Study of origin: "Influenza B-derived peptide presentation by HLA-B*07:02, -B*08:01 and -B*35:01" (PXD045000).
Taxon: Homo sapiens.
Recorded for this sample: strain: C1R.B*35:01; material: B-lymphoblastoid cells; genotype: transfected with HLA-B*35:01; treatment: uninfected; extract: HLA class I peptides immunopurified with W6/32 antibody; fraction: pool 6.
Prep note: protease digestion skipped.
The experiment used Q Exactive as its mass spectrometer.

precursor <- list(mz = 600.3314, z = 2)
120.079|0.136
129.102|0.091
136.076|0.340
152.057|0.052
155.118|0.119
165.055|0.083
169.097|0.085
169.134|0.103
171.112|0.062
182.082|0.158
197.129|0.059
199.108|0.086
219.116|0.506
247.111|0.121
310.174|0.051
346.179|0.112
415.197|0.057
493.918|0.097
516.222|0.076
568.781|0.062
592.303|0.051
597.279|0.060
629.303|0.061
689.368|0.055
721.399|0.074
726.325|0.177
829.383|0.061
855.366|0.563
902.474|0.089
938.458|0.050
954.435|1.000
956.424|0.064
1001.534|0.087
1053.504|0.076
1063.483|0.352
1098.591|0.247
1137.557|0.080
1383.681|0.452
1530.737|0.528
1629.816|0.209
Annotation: {"182.082": "y1", "902.474": "y7", "1001.534": "y8", "1098.591": "y9", "199.108": "b2", "171.112": "a2", "136.076": "imm(Y)"}
Possible peptides:
1. TPVDLNKHLY: 0.90
Theoretical neutral mass: 1198.6346 Da
Matched intensity: 16%
Species: Homo sapiens
Order taken from the database: D4-L9